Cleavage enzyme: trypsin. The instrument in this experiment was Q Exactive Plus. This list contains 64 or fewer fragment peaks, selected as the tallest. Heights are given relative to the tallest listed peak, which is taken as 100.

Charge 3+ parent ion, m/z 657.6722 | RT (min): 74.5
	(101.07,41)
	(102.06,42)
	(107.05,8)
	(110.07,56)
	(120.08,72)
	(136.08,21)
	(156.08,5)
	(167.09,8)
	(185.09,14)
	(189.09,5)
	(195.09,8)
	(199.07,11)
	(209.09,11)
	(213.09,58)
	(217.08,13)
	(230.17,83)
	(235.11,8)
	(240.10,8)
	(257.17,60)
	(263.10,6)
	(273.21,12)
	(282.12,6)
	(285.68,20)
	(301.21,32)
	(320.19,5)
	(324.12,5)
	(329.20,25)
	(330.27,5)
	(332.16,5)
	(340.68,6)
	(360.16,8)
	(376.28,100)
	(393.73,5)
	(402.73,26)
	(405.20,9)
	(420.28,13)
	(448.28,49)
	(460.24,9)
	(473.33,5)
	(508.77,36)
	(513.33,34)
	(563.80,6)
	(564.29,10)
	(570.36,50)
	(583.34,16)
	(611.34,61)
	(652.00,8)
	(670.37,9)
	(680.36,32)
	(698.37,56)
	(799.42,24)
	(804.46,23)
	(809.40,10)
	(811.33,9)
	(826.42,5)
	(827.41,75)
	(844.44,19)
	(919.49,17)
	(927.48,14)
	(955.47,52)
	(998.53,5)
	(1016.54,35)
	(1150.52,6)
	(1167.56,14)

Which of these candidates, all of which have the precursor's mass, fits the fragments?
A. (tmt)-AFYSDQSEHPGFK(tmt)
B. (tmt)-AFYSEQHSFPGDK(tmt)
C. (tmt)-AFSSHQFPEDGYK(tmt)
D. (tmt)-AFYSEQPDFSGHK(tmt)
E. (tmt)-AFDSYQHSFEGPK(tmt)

Option D: (tmt)-AFYSEQPDFSGHK(tmt).

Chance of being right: 0.99
Ion assignments: 376.28 is y1+, 230.17 is cleaved tag, 827.41 is b5+, 120.08 is imm. F, 611.34 is b3+, 257.17 is y2++, 213.09 is internal PD, 698.37 is b4+, 110.07 is imm. H, 955.47 is b6+, 570.36 is y3+, 448.28 is b2+, 102.06 is imm. E, 101.07 is imm. Q, 508.77 is y7++, 1016.54 is y7+, 513.33 is y2+, 301.21 is b1+, 680.36 is b4-H2O+, 402.73 is y5++, 329.20 is y4++, 799.42 is a5+, 804.46 is y5+, 136.08 is imm. Y, 285.68 is y3++, 919.49 is y6+, 583.34 is a3+, 1167.56 is b8+, 185.09 is internal PD-CO, 927.48 is a6+, 420.28 is a2+, 217.08 is internal SE, 273.21 is a1+, 199.07 is internal SE-H2O, 564.29 is y8-NH3++, 809.40 is b5-H2O+, 460.24 is y6++, 670.37 is a4+, 235.11 is internal FS, 167.09 is internal GH-CO, 360.16 is internal PDF, 195.09 is internal GH, 652.00 is precursor-NH3+++, 263.10 is internal DF, 1150.52 is b8-NH3+, 282.12 is internal SGH, 563.80 is y8-H2O++, 320.19 is y4-H2O++, 998.53 is y7-H2O+, 393.73 is y5-H2O++, 189.09 is internal SE-CO